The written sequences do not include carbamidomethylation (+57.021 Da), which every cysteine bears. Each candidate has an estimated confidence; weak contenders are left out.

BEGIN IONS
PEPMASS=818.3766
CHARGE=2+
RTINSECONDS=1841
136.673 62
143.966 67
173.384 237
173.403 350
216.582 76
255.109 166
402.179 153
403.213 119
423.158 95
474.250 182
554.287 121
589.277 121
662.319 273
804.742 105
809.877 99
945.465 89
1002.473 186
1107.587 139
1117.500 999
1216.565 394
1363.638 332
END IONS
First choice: NGTFVN(deam)GDQIDAPMR [0.99]
Mods: deamidation on N6
Chemical formula: C68H106N20O25S
Mass error: +1.7 ppm
Intensity explained: 61%
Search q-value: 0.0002
Protein match: FHA domain-containing protein FhaB (fhaB, A0A0D8FWB4)
Species: Ferrimicrobium acidiphilum
Identified fragments:
- y3, 403.213
- y4, 474.250
- y5, 589.277
- y9, 1002.473
- y10, 1117.500
- y11, 1216.565
- y12, 1363.638
- b3-H2O, 255.109
- b4-H2O, 402.179

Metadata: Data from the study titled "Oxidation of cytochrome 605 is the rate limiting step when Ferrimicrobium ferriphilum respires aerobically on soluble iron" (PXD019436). Sample from Ferrimicrobium acidiphilum DSM 19497. Sample conditions: run type: fraction series; strain: DSM 19497; material: cells; fraction: basic reverse phase fraction 05. Proteins were digested with trypsin. Recorded with HCD fragmentation (instrument: Orbitrap Fusion).